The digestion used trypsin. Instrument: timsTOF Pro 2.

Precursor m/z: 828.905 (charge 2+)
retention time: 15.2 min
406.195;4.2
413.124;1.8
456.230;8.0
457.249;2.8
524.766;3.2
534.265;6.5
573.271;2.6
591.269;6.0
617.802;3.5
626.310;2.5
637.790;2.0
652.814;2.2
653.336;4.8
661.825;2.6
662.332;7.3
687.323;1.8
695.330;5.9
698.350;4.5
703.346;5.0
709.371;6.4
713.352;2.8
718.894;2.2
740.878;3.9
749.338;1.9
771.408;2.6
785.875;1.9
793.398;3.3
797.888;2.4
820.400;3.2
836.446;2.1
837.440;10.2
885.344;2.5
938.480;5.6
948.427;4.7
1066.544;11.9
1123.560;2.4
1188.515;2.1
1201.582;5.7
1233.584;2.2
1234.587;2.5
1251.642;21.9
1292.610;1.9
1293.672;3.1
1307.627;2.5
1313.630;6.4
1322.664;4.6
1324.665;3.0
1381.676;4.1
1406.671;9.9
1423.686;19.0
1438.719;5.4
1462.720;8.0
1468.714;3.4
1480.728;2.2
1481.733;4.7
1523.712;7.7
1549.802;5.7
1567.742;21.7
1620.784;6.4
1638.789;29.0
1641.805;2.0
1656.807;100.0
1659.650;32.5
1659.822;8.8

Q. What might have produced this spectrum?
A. GQNRPGVQTQGQATGSA
Confidence in the match: 0.99

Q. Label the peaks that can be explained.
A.
- 406.195: y5
- 591.269: y7
- 948.427: y10
- 1201.582: y13
- 456.230: b4
- 709.371: b7
- 837.440: b8
- 938.480: b9
- 1066.544: b10
- 1123.560: b11
- 1251.642: b12
- 626.310: b12++
- 1322.664: b13
- 661.825: b13++
- 1423.686: b14
- 1480.728: b15
- 740.878: b15++
- 1567.742: b16
- 573.271: y7-H2O
- 524.766: b10-H2O++
- 1233.584: b12-H2O
- 1234.587: b12-NH3
- 617.802: b12-NH3++
- 652.814: b13-H2O++
- 1406.671: b14-NH3
- 703.346: b14-H2O++
- 1462.720: b15-H2O
- 820.400: parent-NH3++
- 1656.807: parent

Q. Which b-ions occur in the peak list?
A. b4, b7, b8, b9, b10, b11, b12, b13, b14, b15 and b16.